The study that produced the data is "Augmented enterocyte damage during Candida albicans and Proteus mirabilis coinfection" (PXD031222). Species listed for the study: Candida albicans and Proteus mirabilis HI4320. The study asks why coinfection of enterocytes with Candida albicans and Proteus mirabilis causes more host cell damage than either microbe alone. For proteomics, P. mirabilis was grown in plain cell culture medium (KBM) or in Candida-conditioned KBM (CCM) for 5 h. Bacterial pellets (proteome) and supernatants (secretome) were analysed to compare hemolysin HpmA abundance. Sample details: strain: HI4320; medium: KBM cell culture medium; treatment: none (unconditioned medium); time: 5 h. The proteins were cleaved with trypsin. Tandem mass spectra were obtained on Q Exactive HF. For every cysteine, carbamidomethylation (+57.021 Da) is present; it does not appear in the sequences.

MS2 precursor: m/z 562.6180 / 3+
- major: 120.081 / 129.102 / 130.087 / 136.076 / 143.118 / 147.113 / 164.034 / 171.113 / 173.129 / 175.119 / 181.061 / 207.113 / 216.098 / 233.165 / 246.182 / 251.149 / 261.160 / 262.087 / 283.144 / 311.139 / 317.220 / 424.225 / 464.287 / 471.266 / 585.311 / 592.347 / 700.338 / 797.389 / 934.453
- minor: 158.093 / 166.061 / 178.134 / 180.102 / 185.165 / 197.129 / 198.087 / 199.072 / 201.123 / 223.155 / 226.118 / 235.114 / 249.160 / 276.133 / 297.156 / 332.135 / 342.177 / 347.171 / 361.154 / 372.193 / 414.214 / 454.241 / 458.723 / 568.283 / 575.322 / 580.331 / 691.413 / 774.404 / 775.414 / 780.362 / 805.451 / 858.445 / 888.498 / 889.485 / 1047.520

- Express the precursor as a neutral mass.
  It is 1684.832 Da, since (m/z − 1.00728) × 3 gives that value.

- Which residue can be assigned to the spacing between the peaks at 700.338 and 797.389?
  Observed 97.051, residue mass 97.053, matched to proline (P).

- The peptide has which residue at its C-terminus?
  Arginine, R.

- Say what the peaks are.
  imm(F) 120.08 | imm(Y) 136.08 | y1-NH3 158.09 | y1 175.12 | b2-H2O 198.09 | b2-NH3 199.07 | b2 216.10 | int IH-CO 223.16 | int PQ 226.12 | int LF-CO 233.17 | int IH 251.15 | int LF 261.16 | int FY-CO 283.14 | int PQA 297.16 | int FY 311.14 | int YIH 414.21 | int LFY 424.23 | y4-NH3 454.24 | y8-H2O^2+ 458.72 | y4 471.27 | y5-NH3 568.28 | y5 585.31 | y6 700.34 | y7-NH3 780.36 | y7 797.39 | y8 934.45

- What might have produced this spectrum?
  SQLFYIHPDNPQAR (confidence 0.99)

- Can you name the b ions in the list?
  b2.

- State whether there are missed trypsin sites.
  No, none.

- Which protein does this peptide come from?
  DsRNA-binding protein (PMI1341, B4EW32, Proteus mirabilis), residues 2 to 15.

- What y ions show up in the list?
  y1, y4, y5, y6, y7 and y8.